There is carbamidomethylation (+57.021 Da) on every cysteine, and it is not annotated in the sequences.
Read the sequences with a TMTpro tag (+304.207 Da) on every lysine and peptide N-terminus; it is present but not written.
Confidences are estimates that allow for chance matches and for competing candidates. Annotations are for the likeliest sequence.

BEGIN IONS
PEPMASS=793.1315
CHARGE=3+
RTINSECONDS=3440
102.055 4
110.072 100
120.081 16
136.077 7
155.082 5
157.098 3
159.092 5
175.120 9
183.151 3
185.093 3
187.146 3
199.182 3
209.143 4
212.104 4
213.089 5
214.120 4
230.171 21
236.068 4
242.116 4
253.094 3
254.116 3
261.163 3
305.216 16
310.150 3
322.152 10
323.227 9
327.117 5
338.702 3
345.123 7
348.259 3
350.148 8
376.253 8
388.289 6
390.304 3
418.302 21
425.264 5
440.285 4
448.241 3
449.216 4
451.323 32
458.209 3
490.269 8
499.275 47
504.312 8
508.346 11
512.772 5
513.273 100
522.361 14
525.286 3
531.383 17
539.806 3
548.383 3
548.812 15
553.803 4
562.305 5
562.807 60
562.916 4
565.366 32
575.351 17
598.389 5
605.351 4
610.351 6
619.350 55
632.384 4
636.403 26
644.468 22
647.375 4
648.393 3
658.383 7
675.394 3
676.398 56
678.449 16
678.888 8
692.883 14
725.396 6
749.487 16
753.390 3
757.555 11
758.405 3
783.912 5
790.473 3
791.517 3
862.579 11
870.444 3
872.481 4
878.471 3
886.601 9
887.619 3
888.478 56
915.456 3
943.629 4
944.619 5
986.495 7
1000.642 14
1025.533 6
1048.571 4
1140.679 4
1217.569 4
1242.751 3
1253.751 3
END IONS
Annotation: 110.072 is H immonium, 120.081 is F immonium, 185.093 is internal PD-CO, 213.089 is internal PD, 253.094 is internal DH, 261.163 is internal LF, 305.216 is whole tag, 348.259 is a(1), 350.148 is internal PDH, 376.253 is b(1), 449.216 is internal PDHV, 451.323 is y(1), 504.312 is b(2), 513.273 is b(7)²⁺, 522.361 is y(2), 553.803 is b(8)-H2O²⁺, 562.305 is internal PDHVL, 562.807 is b(8)²⁺, 575.351 is b(3), 610.351 is b(9)-H2O²⁺, 619.350 is b(9)²⁺, 636.403 is y(3), 658.383 is b(4)-H2O, 676.398 is b(4), 692.883 is b(10)²⁺, 749.487 is y(4), 758.405 is b(11)²⁺, 862.579 is y(5), 888.478 is b(6), 1025.533 is b(7), 1140.679 is y(7)
Possible identities: {"AQATPDHVLFMLLNAK": "90%"}
PTMs: only the fixed ones | Chemical formula: C96[13C]14H179N23[15N]4O28S | Calculated monoisotopic mass: 2376.3485 Da | Precursor error: +10.2 ppm | Share of listed intensity explained: 58% | Backbone bonds with an ion: 14 of 15 | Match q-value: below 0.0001 | Source protein: Disco-interacting protein 2 homolog B (Dip2b, Q3UH60) | Taxon: Mus musculus | Residues the ladder does not order: P5-D6

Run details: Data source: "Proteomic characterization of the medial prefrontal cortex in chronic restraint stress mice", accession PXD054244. Taxonomy: Mus musculus. Experimental condition: material: medial prefrontal cortex. Proteolysis: trypsin. The spectra were recorded on Orbitrap Fusion Lumos.